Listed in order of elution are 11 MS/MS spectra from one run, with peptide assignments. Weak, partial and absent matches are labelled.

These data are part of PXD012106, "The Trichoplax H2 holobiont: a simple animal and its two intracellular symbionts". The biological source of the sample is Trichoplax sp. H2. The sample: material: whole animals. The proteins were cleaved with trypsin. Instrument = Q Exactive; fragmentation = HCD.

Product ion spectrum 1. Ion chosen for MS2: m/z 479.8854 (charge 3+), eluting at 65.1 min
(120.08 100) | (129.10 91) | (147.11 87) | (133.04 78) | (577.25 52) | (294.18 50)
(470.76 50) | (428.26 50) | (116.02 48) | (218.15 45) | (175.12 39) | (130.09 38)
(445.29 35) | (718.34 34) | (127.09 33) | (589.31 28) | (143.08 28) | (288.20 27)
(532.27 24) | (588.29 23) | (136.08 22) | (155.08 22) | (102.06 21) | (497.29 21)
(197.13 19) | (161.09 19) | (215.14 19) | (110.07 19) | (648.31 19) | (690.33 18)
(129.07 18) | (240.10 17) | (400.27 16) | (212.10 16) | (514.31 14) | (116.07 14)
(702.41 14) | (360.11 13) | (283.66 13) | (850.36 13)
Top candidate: RISAC(+57.02)C(+57.02)LDEDAK (confidence 0.99)
PTMs: carbamidomethylation on C5 and carbamidomethylation on C6; Intensity explained: 44%; Precursor neutral mass: 1436.634 Da; Order not fixed by the main ion series: R1-A4, D8-D10
Peak annotations:
129.10: y1-H2O
147.11: y1
133.04: immonium C(cam)
577.25: y5
428.26: b4
218.15: y2
130.09: y1-NH3
127.09: b2-NH3 2+
588.29: b5
102.06: immonium E
690.33: y6
400.27: a4
360.11: int(DED)
850.36: y7

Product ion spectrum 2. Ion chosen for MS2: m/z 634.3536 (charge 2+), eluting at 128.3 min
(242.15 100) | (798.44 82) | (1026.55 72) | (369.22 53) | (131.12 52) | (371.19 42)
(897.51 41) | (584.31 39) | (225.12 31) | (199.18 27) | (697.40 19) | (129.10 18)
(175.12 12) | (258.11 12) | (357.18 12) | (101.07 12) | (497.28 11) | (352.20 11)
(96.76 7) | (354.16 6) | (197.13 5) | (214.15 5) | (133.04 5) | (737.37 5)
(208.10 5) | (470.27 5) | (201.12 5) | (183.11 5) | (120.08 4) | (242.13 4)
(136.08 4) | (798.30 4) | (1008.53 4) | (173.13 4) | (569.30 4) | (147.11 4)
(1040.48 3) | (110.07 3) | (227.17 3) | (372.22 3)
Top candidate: LQEVTLSQPPR (confidence 0.75)
Precursor neutral mass: 1266.693 Da
Peak annotations:
242.15: b2
798.44: y7
1026.55: y9
369.22: y3
371.19: b3
897.51: y8
584.31: y5
225.12: b2-NH3
697.40: y6
175.12: y1
258.11: int(QE)
357.18: int(QEV)
101.07: immonium Q
497.28: y4
352.20: y3-NH3
354.16: b3-NH3
214.15: a2
201.12: int(VT)
183.11: int(VT-H2O)
173.13: int(VT-CO)
569.30: y10-NH3 2+

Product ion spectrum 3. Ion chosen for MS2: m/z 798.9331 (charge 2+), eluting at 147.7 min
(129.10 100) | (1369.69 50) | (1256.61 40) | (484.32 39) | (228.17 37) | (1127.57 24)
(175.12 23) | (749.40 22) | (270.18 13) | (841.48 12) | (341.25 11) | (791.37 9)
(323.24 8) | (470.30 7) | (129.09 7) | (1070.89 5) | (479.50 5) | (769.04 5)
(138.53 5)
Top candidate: KVLEEAQ(-17.03)AKLAEER (confidence 0.35)
Precursor neutral mass: 1595.852 Da
Peak annotations:
1369.69: y12
1256.61: y11
228.17: b2
1127.57: y10
175.12: y1
341.25: b3
323.24: b3-H2O
470.30: b4

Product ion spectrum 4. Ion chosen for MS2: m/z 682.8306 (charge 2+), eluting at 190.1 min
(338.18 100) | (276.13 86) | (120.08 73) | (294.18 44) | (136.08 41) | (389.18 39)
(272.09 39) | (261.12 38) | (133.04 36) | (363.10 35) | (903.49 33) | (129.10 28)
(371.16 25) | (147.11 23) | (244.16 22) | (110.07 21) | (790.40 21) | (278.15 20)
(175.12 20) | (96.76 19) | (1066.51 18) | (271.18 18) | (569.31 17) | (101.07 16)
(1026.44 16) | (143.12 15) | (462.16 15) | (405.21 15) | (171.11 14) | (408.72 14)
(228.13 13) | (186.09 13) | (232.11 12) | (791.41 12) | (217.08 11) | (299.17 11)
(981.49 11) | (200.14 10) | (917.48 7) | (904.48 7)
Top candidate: SDC(+57.02)VIN(+0.98)GVQFPK (confidence 0.70)
Precursor neutral mass: 1363.647 Da
Peak annotations:
120.08: immonium F
133.04: immonium C(cam)
363.10: b3
903.49: y8
129.10: y1-H2O
147.11: y1
244.16: y2
101.07: immonium Q
462.16: b4

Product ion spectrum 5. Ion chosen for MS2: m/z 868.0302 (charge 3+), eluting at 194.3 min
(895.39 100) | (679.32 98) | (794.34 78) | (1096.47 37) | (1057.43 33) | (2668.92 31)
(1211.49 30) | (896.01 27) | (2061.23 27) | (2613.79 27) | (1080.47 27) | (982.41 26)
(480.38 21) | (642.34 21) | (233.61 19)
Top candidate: N(+0.98)GAGLHTASSC(+57.02)FWDNSTDGSC(+57.02)TVR picked at isotope +1 (confidence 0.90)
PTMs: deamidation on N1, carbamidomethylation on C11 and carbamidomethylation on C21; Intensity explained: 62%; Precursor neutral mass: 2601.069 Da (M+1 peak); Order not fixed by the main ion series: N1-C11, F12-W13, N15-S16, G19-R24
Peak annotations:
895.39: y8
679.32: y6
794.34: y7
1096.47: y10
1057.43: b11
1211.49: y11

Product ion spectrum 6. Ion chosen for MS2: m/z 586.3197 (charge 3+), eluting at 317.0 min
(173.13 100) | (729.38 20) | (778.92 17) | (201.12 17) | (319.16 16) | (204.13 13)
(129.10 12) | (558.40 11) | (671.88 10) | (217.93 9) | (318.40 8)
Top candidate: SLVDELRQEVIGVN(+0.98)GK (confidence 0.90)
PTMs: deamidation on N14; Intensity explained: 88%; Precursor neutral mass: 1755.937 Da; Order not fixed by the main ion series: S1-L2, E5-V13, G15-K16
Peak annotations:
173.13: a2
729.38: y13 2+
778.92: y14 2+
201.12: b2
319.16: y3
204.13: y2
129.10: y1-H2O
671.88: y12 2+

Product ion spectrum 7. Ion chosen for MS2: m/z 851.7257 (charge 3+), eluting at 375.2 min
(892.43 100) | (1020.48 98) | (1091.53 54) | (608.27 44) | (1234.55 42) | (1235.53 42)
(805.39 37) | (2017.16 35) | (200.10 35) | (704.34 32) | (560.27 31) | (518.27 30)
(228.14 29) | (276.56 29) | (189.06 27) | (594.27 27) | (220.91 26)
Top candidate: GELDHFC(+57.02)LFDVQAQSTWGNTAR picked at isotope +1 (confidence 0.90)
PTMs: carbamidomethylation on C7; Intensity explained: 58%; Precursor neutral mass: 2552.155 Da (M+1 peak); Order not fixed by the main ion series: G1-Q12, G18-R22
Peak annotations:
892.43: y8
1020.48: y9
1091.53: y10
805.39: y7
200.10: int(QA)
704.34: y6
518.27: y5
228.14: int(VQ)

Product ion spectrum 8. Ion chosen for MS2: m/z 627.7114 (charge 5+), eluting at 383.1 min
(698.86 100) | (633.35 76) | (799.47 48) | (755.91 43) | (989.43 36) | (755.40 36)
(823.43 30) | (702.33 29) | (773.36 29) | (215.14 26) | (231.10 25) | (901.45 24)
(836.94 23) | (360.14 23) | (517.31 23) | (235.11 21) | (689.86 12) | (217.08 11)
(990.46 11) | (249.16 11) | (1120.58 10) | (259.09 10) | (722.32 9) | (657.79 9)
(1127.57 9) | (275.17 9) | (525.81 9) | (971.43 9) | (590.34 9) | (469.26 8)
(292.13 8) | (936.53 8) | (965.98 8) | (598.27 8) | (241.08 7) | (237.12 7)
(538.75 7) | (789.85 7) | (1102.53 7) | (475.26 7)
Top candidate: KLETDDASELTEEYIMSEIHPVKAEQK picked at isotope +1 (confidence 0.99)
PTMs: none; Intensity explained: 77%; Precursor neutral mass: 3133.521 Da (M+1 peak); Order not fixed by the main ion series: K1-D6, S8-E9, S17-I19, P21-K23, A24-E25, Q26-K27
Peak annotations:
698.86: y12 2+
633.35: y11 2+
799.47: y7
755.91: y13 2+ 13C
989.43: b9
755.40: y13 2+
702.33: b6
773.36: b7
215.14: int(LT)
231.10: int(ET)
901.45: y15 2+
836.94: y14 2+
360.14: int(TEE)
689.86: y12-H2O 2+
217.08: int(TD)
259.09: int(EE)
722.32: b13-H2O 2+
275.17: y2
971.43: b9-H2O
936.53: y8
965.98: y16 2+
241.08: int(EE-H2O)
1102.53: b10
475.26: y4

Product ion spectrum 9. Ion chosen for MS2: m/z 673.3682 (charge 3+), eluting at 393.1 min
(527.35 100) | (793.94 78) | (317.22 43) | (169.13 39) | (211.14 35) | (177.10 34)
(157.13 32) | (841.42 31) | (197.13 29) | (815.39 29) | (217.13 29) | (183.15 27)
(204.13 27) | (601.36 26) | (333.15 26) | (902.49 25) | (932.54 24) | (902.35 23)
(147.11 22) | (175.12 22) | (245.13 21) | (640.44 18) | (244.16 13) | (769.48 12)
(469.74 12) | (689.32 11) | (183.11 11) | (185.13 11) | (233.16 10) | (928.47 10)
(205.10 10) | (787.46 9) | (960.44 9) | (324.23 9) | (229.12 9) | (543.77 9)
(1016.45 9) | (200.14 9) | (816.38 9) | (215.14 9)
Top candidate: ALDHKFEPFYEIPILGK picked at isotope +1 (confidence 0.99)
PTMs: none; Intensity explained: 38%; Precursor neutral mass: 2017.083 Da (M+1 peak); Order not fixed by the main ion series: A1-L2, D3-E7, P13-I14
Peak annotations:
527.35: y5
317.22: y3
157.13: a2
841.42: b7
204.13: y2
932.54: y8
147.11: y1
640.44: y6
769.48: y7
469.74: b8 2+
689.32: b11 2+
185.13: b2
324.23: int(IPI)

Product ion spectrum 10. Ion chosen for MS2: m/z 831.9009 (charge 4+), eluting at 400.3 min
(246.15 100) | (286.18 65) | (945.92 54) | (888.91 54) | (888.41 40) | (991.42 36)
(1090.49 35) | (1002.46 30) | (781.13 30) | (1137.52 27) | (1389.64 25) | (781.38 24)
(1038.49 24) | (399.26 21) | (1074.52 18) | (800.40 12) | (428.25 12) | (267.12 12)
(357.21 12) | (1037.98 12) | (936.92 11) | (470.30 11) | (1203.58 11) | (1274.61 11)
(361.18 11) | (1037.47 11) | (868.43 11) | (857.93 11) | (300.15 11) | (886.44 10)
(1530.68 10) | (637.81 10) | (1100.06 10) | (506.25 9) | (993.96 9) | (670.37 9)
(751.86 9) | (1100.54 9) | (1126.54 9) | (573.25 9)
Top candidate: TAIIAAEESYEAAIN(+0.98)GTDLDAIVNHYTDDAR picked at isotope +1 (confidence 0.90)
PTMs: deamidation on N15; Intensity explained: 72%; Precursor neutral mass: 3323.574 Da (M+1 peak); Order not fixed by the main ion series: T1-I3, A6-E7, E8-A12, G16-D18, N24-D28, A30-R31
Peak annotations:
246.15: y2
286.18: b3
945.92: y17 2+
888.91: y16 2+ 13C
888.41: y16 2+
991.42: y8
1090.49: y9
1002.46: y18 2+
1389.64: y12
1038.49: y19 2+ 13C
399.26: b4
1037.98: y19 2+
936.92: y17-H2O 2+
470.30: b5
1203.58: y10
1274.61: y11
361.18: y3
868.43: b9-H2O
300.15: int(AIN(+0.98))
637.81: y11 2+
993.96: y18-NH3 2+
670.37: b7
751.86: y13 2+

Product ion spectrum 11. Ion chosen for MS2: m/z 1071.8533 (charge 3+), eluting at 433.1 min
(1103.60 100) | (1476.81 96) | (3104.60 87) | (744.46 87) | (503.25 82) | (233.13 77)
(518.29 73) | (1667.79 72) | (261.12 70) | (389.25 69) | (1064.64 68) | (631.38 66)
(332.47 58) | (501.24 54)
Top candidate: LNDTDPLDYDC(+57.02)VSDLPYLEMVILETLR picked at isotope +1 (confidence 0.60)
Precursor neutral mass: 3212.538 Da (M+1 peak)
Peak annotations:
1103.60: y9
1476.81: y12
744.46: y6
503.25: int(PYLE)
233.13: int(PY-CO)
518.29: y4
261.12: int(PY)
389.25: y3
631.38: y5